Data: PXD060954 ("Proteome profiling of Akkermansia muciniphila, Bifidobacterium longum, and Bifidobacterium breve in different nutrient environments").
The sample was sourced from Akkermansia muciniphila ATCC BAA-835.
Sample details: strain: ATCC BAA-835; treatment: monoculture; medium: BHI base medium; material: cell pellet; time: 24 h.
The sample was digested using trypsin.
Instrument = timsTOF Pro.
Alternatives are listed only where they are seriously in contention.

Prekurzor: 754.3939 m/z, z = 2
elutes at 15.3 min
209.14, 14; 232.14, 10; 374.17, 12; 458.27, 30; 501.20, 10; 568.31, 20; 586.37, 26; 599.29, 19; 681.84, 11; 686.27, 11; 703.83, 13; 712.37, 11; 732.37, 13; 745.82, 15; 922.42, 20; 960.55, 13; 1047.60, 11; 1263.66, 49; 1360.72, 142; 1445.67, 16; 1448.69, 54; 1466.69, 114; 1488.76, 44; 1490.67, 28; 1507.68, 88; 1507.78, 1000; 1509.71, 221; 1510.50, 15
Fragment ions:
374.17,b3
458.27,y4
586.37,y5
922.42,b9
960.55,y9
1047.60,y10
1263.66,y12
1360.72,y13
1507.78,precursor
Candidates:
1) FPESSGFGIKPVSR (90%)
PTMs: none
Calculated monoisotopic mass: 1506.7831 Da
Error: -6.5 ppm
Matched intensity: 64%
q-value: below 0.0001
From protein: Isocitrate dehydrogenase [NADP] (Amuc_1880, B2UN83)
Position in protein: 191-204